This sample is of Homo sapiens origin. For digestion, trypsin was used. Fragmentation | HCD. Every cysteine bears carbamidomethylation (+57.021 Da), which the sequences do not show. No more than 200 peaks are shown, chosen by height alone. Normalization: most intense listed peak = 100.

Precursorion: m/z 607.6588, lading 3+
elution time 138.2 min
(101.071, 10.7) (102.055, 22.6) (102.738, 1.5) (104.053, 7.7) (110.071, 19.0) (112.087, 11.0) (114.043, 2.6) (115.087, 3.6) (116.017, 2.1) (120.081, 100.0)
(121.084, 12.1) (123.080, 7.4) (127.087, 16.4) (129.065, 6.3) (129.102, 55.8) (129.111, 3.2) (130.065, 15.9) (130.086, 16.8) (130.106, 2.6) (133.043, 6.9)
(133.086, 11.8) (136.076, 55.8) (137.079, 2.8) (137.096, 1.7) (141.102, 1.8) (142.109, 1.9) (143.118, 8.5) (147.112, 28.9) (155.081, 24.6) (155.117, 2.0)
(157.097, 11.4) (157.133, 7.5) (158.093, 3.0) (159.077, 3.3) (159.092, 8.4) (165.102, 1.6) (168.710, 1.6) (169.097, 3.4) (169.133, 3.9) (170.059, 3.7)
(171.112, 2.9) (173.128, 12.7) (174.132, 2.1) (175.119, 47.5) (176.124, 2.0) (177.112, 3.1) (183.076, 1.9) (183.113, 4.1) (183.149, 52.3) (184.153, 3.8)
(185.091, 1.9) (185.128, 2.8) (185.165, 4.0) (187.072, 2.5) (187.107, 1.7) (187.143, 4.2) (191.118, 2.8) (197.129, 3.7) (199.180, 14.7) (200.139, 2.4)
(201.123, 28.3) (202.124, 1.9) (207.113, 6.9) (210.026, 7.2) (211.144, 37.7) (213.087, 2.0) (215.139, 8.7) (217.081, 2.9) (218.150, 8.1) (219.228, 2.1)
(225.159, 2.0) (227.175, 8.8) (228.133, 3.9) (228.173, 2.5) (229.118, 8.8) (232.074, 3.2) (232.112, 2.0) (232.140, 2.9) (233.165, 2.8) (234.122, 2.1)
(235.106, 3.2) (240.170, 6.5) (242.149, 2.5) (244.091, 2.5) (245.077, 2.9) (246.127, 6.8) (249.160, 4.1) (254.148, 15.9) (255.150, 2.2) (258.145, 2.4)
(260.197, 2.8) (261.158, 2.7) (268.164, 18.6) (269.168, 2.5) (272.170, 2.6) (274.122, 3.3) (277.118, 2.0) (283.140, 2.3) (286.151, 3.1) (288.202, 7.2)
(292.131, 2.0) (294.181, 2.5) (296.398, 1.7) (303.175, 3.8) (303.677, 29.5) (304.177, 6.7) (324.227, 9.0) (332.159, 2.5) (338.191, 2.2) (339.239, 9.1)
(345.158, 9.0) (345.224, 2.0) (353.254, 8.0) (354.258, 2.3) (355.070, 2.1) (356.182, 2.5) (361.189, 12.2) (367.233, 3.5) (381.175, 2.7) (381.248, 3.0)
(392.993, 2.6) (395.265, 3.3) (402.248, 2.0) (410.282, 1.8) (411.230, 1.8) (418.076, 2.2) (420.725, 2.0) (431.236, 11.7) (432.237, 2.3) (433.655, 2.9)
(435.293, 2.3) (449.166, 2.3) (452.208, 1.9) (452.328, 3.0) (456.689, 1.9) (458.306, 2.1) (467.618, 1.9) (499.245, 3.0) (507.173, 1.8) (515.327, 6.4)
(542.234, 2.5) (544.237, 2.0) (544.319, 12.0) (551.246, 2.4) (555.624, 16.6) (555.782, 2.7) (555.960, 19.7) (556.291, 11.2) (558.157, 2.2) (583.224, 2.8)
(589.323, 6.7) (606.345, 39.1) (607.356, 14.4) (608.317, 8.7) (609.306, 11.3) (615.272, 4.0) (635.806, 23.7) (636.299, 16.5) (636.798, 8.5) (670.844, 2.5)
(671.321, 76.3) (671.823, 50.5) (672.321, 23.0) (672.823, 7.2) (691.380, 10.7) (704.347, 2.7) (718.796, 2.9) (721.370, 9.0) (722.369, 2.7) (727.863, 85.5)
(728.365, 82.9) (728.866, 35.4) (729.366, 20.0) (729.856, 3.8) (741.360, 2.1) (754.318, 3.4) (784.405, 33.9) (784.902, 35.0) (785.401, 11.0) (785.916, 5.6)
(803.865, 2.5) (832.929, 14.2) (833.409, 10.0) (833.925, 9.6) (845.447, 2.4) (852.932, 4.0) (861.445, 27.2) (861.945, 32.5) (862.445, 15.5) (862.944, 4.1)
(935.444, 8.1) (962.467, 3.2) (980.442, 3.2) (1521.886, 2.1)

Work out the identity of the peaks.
{"175.119": "y1 +R", "303.677": "y4++ +QFR", "721.370": "y5 +N(deam)", "361.189": "y5++", "499.245": "y7++ +FE", "555.782": "y8++ +L", "635.806": "y9++ +C", "671.321": "y10++ +A", "727.863": "y11++ +L", "784.405": "y12++ +L", "832.929": "y13++ +P", "555.624": "y13+++", "861.445": "y14++ +G", "157.097": "b2 +VG", "254.148": "b3 +P", "367.233": "b4 +L", "158.093": "y1-NH3", "589.323": "y4-NH3", "704.347": "y5-NH3", "852.932": "y14-NH3++", "129.102": "a2", "339.239": "a4", "127.087": "GP-CO internal", "155.081": "GP internal", "157.133": "LA-CO internal", "183.149": "PL-CO internal", "185.128": "LA internal", "199.180": "LL-CO internal", "211.144": "PL internal", "217.081": "EN(deam)-CO internal", "227.175": "LL internal", "232.074": "AC internal", "233.165": "LF-CO internal", "244.091": "N(deam)Q internal", "245.077": "EN(deam) internal", "246.127": "CL-CO internal", "261.158": "LF internal", "268.164": "GPL internal", "274.122": "CL internal", "277.118": "FE internal", "304.177": "FR internal", "324.227": "PLL internal", "345.158": "LAC internal", "381.248": "GPLL internal", "395.265": "PLLA internal", "432.237": "QFR internal", "101.071": "imm Q", "102.055": "imm E", "112.087": "imm R-NH3", "120.081": "imm F", "133.043": "imm C(cam)", "121.084": "imm F iso1", "176.124": "y1 iso1", "184.153": "PL-CO internal iso1", "255.150": "b3 iso1", "269.168": "GPL internal iso1", "555.960": "y13+++ iso1", "556.291": "y13+++ iso2", "671.823": "y10++ iso1", "672.321": "y10++ iso2", "672.823": "y10++ iso3", "722.369": "y5 iso1", "728.365": "y11++ iso1", "728.866": "y11++ iso2", "729.366": "y11++ iso3", "784.902": "y12++ iso1", "785.401": "y12++ iso2", "861.945": "y14++ iso1", "862.445": "y14++ iso2", "862.944": "y14++ iso3"}

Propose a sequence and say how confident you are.
VGPLLACLFEN(deam)QFRR
Confidence in the match: 0.85
Lower-ranked matches: other [0.15]